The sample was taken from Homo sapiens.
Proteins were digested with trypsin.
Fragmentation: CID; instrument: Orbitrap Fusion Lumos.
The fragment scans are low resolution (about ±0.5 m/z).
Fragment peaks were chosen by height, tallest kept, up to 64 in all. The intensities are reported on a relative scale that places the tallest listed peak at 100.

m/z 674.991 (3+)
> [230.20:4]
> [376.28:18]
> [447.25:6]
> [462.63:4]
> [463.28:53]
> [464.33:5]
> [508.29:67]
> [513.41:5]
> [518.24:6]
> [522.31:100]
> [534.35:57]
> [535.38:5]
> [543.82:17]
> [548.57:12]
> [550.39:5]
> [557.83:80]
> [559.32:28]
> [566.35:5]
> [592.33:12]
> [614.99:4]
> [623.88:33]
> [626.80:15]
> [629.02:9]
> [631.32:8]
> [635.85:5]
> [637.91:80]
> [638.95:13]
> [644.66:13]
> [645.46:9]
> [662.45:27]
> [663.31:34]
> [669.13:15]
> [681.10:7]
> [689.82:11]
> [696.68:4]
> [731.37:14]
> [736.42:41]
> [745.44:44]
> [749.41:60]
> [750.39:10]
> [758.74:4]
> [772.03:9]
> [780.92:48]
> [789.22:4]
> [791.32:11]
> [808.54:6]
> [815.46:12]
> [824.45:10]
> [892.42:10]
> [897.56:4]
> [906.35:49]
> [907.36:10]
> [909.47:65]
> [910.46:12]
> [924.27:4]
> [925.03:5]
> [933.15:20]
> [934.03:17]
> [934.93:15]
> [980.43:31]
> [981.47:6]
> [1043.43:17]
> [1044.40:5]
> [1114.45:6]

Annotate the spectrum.
376.28  y1 +K[TMT6plex]
463.28  y2 +S
534.35  y3 +A
662.45  y4 +Q
749.41  y5 +S
909.47  y6 +C[Carbamidomethyl]
980.43  y7 +A
559.32  y8(2+) +H
696.68  y10(2+) +C[Carbamidomethyl]D
518.24  b2 +[TMT6plex]-C[Carbamidomethyl]Q
631.32  b3 +L
791.32  b4 +C[Carbamidomethyl]
906.35  b5 +D
1043.43  b6 +H
522.31  b6(2+)
1114.45  b7 +A
557.83  b7(2+)
637.91  b8(2+) +C[Carbamidomethyl]
745.44  b10(2+) +SQ
780.92  b11(2+) +A
824.45  b12(2+) +S
731.37  y5-H2O
892.42  y6-NH3
550.39  y8-H2O(2+)
808.54  y12-H2O(2+)
736.42  b10-H2O(2+)
772.03  b11-H2O(2+)
815.46  b12-H2O(2+)
669.13  precursor-H2O(3+)
464.33  y2 iso1
535.38  y3 iso1
750.39  y5 iso1
907.36  b5 iso1
910.46  y6 iso1
981.47  y7 iso1
1044.40  b6 iso1

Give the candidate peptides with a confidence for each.
1. [TMT6plex]-C[Carbamidomethyl]QLC[Carbamidomethyl]DHAC[Carbamidomethyl]SQASK[TMT6plex] (0.99)